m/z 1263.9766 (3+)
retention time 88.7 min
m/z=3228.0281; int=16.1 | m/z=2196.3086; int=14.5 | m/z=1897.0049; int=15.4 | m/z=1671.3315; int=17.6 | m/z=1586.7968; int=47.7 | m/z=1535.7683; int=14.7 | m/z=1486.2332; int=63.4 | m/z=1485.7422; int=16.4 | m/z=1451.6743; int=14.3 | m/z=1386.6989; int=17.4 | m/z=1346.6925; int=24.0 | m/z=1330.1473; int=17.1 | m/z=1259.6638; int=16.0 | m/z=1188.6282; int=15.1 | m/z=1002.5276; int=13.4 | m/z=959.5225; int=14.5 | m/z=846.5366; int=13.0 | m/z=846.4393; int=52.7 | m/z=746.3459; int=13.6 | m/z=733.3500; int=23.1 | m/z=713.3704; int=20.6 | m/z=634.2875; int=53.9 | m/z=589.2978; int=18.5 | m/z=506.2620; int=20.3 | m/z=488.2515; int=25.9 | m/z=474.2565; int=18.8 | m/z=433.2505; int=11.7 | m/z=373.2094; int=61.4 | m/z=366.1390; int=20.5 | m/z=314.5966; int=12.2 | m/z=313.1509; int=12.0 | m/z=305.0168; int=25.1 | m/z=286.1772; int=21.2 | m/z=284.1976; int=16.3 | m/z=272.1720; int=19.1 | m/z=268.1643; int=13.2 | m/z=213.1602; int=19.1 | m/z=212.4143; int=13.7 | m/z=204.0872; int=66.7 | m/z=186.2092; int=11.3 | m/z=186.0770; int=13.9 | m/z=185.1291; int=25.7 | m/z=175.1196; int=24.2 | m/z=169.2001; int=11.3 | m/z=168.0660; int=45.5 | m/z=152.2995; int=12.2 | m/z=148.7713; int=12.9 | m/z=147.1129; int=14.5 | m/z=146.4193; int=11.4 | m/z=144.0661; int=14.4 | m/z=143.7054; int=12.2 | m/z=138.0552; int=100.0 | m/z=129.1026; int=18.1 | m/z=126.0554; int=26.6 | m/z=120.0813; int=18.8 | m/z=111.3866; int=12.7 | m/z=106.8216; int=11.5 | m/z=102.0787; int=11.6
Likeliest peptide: LATYGITVAELTGDHQLC[Carbamidomethyl]KEEISATQIIVC[Carbamidomethyl]TPEK via the M+1 peak, likely, 75%; LATYGITVAELTGDHQ[Deamidated]LC[Carbamidomethyl]KEEISATQIIVC[Carbamidomethyl]TPEK, unlikely, 15%
Either deamidation, or the instrument picked a heavier isotope.
From protein: U5 small nuclear ribonucleoprotein 200 kDa helicase (SNRNP200, O75643); Protein positions: 559-592; Species: Homo sapiens; Observed mass: 3788.908 Da (M+1 peak)
Labelled peaks (top candidate):
129.10: y1-H2O
147.11: y1
185.13: b2
268.16: b3-H2O
286.18: b3
373.21: y3
474.26: y4
488.25: b5-H2O
506.26: b5
634.29: y5
733.35: y6
846.44: y7
959.52: y8
1188.63: y10
1259.66: y11
1346.69: y12
1485.74: y26^2
1486.23: y26^2 13C

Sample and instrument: Source species: Homo sapiens. Sample conditions: material: kidney tissue; method: LC-MS/MS, Q Exactive HF. The digestion used trypsin. Note that fragmentation was by HCD.